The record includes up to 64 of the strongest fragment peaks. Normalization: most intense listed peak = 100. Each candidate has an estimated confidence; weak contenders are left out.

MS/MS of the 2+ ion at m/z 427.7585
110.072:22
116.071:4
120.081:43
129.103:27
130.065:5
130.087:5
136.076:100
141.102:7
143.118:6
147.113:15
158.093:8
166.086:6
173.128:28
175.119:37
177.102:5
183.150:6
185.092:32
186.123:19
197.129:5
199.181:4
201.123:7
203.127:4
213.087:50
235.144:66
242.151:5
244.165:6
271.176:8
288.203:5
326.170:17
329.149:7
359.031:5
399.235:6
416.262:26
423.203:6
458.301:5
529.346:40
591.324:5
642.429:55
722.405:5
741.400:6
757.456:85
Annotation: y(1) +R (175.119); y(2) +L (288.203); y(3) +Q (416.262); y(4) +I (529.346); y(5) +L (642.429); y(6) +D (757.456); b(2) +PD (213.087); b(3) +L (326.170); y(1)-NH3 (158.093); y(2)-NH3 (271.176); y(3)-NH3 (399.235); a(2) (185.092); internal-IQ (242.151)
Match: PDLIQLR (99%)
PTMs: none
Formula: C38H67N11O11
Theoretical neutral mass: 853.5022 Da
Backbone bonds with an ion: 6 of 6
Measured neutral mass: 853.502 Da
Order taken from the database: none

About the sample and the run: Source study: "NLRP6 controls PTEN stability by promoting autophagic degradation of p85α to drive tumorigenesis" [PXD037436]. The sample comes from Homo sapiens. Recorded for this sample: treatment: Flag-p85α plasmid transfection; extract: anti-Flag immunoprecipitation, SDS-PAGE in-gel digest. Proteolytic enzyme: trypsin. Note that the data were acquired on Q Exactive with HCD fragmentation.